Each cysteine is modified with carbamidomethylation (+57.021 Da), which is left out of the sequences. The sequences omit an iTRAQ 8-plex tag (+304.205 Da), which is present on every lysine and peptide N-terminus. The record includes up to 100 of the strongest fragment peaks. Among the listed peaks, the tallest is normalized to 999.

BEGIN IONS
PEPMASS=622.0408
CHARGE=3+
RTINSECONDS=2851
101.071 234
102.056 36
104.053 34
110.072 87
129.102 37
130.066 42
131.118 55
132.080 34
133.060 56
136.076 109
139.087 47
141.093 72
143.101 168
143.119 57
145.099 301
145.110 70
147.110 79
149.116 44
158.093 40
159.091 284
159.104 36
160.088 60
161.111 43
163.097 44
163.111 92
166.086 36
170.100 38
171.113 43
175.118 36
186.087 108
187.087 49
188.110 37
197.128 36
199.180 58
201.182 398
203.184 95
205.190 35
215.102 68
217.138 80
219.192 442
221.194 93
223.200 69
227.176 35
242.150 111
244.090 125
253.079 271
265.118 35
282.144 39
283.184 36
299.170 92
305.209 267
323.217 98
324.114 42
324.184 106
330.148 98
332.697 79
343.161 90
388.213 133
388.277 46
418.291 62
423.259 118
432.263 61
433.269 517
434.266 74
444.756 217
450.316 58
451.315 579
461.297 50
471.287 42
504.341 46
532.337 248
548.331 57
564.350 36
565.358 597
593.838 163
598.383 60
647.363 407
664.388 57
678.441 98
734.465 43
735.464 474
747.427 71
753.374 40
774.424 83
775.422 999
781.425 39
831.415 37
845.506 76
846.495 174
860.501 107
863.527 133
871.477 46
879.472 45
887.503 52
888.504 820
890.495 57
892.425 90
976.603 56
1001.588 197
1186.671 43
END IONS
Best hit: QVDQLLQGLNK [0.99]
Molecular formula: C68[13C]14H142N22[15N]2O24; Precursor error: -1.8 ppm; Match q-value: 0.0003; Protein: Innexin (inx, A0A423TV66); Position in protein: 140-150; Taxon: Penaeus vannamei; Measured neutral mass: 1863.101 Da; Order taken from the database: none
Ions assigned: 101.071: immonium Q | 143.119: int(GL-CO) | 158.093: int(QG-CO) | 171.113: int(GL) | 186.087: int(QG) | 199.180: int(LL-CO) | 215.102: int(VD) | 227.176: int(LL) | 242.150: int(QL) | 244.090: int(DQ) | 283.184: y2^2 | 299.170: int(LQG) | 305.209: whole tag | 343.161: int(VDQ) | 432.263: y5^2 | 433.269: b1 | 451.315: y1 | 504.341: a2 | 532.337: b2 | 548.331: y2-NH3 | 565.358: y2 | 647.363: b3 | 678.441: y3 | 735.464: y4 | 747.427: a4 | 775.422: b4 | 846.495: y5-NH3 | 863.527: y5 | 871.477: b5-NH3 | 888.504: b5 | 976.603: y6 | 1001.588: b6 | 1186.671: b8

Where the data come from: The sample analysed here came from Penaeus vannamei. Conditions of this sample: material: hepatopancreas; treatment: white spot syndrome virus infection; time: 12 h post infection. The digesting enzyme was trypsin. MS used: Q Exactive HF.